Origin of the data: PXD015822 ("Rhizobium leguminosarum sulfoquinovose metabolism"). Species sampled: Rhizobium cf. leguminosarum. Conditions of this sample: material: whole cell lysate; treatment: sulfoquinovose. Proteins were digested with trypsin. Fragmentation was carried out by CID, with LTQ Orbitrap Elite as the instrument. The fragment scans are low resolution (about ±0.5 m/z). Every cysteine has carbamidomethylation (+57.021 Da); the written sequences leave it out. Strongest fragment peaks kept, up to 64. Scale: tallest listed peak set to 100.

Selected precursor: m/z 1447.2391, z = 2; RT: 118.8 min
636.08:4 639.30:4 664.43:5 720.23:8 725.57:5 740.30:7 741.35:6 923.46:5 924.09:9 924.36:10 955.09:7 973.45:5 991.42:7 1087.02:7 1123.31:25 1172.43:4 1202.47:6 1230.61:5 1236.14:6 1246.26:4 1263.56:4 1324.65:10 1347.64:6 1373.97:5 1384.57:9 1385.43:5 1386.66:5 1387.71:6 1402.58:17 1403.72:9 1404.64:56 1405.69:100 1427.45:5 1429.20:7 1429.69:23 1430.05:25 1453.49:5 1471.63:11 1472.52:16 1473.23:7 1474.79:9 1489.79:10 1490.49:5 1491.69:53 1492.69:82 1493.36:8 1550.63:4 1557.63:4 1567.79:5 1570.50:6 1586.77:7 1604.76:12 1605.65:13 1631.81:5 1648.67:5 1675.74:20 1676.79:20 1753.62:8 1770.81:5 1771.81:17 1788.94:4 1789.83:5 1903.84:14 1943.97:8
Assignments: {"923.46": "y8", "1123.31": "y10 +SI", "1404.64": "y13 +PAL", "1491.69": "y14 +S", "1604.76": "y15 +L", "1675.74": "y16 +A", "1788.94": "y17 +L", "991.42": "b9", "1402.58": "b13", "1489.79": "b14 +S", "720.23": "y6-NH3", "1386.66": "y13-H2O", "1387.71": "y13-NH3", "1474.79": "y14-NH3", "1771.81": "y17-NH3", "973.45": "b9-H2O", "1384.57": "b13-H2O", "1471.63": "b14-H2O", "1472.52": "b14-NH3", "1753.62": "b17-NH3", "1385.43": "b13-H2O M+1", "1403.72": "b13 M+1", "1605.65": "y15 M+1", "1676.79": "y16 M+1", "1789.83": "y17 M+1"}
Plausible peptides: {"EAGIETVYQNLALSPALSIADNMFLGR": "90%"}
PTMs: none | Bonds covered: 8 of 26 | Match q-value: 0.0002 | Order not shown by the fragments: E1-Q9, P15-L17, S18-I19, A20-R27